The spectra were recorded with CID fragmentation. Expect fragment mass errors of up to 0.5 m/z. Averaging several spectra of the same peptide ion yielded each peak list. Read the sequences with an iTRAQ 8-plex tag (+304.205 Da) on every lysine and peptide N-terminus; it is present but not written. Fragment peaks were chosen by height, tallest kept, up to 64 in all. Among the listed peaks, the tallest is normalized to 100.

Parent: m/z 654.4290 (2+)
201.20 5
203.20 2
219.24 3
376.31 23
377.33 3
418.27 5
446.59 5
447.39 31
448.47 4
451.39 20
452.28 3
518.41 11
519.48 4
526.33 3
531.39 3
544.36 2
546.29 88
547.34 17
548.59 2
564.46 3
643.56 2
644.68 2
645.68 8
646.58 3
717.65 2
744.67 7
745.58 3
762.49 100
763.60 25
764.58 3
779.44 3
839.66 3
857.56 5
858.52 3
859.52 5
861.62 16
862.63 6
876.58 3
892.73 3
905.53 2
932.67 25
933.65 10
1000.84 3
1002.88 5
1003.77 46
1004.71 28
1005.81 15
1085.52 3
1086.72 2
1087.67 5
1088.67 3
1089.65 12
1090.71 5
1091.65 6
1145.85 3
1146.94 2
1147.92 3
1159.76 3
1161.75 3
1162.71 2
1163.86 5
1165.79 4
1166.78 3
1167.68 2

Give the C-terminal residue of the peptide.
Lysine [K].

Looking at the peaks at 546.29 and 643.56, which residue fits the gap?
Between the peaks lies a gap of 97.27, matching proline (P), for which the residue mass is 97.05.

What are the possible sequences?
{"AAVPTIK": "very high"}

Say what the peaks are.
y(1)+: 451.39
y(2)+: 564.46
y(4)+: 762.49
y(5)+: 861.62
y(6)+: 932.67
b(1)+: 376.31
b(2)+: 447.39
b(3)+: 546.29
b(4)+: 643.56
b(6)+: 857.56
b(6)-H2O+: 839.66
a(3)+: 518.41
precursor-H2O++: 645.68
b(1)+ isotope: 377.33
b(2)+ isotope: 448.47
y(1)+ isotope: 452.28
b(3)+ isotope: 547.34
y(4)+ isotope: 763.60
b(6)+ isotope: 858.52
y(5)+ isotope: 862.63
y(6)+ isotope: 933.65

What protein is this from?
Phosphoglycerate kinase 3, cytosolic (PGK3, Q9SAJ4), residues 44 to 50.

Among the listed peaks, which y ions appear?
y1, y2, y4, y5 and y6.

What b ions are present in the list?
b1, b2, b3, b4 and b6.